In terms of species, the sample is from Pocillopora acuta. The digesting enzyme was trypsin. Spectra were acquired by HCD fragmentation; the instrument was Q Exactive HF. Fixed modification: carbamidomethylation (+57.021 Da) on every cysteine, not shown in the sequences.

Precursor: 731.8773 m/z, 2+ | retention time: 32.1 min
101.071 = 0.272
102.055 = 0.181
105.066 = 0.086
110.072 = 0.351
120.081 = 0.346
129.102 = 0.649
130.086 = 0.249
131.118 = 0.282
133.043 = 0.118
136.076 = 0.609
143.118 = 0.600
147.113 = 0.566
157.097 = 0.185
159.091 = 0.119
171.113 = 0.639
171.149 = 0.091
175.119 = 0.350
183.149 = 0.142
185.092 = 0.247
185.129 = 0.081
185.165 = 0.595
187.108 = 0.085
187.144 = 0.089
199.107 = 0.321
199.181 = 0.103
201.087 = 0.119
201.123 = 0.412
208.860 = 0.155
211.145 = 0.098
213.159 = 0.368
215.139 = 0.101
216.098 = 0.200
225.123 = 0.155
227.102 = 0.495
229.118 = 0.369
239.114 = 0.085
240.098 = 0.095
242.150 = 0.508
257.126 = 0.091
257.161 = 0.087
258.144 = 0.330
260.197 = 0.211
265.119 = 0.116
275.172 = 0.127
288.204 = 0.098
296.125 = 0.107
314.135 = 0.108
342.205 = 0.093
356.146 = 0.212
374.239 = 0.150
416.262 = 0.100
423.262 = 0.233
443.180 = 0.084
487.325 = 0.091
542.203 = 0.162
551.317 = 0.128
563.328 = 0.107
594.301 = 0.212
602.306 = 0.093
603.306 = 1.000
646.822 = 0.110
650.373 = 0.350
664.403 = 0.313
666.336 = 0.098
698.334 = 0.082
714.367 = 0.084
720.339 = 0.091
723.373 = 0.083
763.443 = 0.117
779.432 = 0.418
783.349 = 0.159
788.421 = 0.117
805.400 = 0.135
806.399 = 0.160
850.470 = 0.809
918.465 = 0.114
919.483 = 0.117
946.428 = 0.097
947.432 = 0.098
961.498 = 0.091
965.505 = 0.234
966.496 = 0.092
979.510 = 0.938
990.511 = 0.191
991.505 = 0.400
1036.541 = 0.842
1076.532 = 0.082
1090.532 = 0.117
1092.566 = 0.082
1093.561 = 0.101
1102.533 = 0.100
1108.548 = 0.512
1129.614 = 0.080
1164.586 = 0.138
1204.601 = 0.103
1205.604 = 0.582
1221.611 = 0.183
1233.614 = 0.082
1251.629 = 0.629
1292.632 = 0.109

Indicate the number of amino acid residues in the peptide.
The peptide has 13 residues.

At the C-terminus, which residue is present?
K (lysine).

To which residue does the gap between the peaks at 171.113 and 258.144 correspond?
The peaks are 87.031 apart, matching serine (S) with residue mass 87.032.

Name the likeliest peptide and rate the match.
GLSPEEADLQYLK
Certainty: 99%

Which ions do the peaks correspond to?
101.071	immonium Q
102.055	immonium E
129.102	y1-H2O
130.086	y1-NH3
136.076	immonium Y
143.118	a2
147.113	y1
171.113	b2
258.144	b3
260.197	y2
296.125	internal SPE-H2O
314.135	internal SPE
356.146	internal PEE
423.262	y3
443.180	internal SPEE
551.317	y4
594.301	y10-H2O²⁺
603.306	y10²⁺
646.822	y11²⁺
664.403	y5
779.432	y6
850.470	y7
961.498	y8-H2O
979.510	y8
1090.532	y9-H2O
1108.548	y9
1205.604	y10
1292.632	y11
Further peaks fit a co-eluting peptide: IVSQGESLSFGAIR/2 at m/z 732.40, with y1 175.119, b2 213.159, y2 288.204, y4 416.262, y5 563.328, y7 763.443, y10 1036.541, y12 1251.629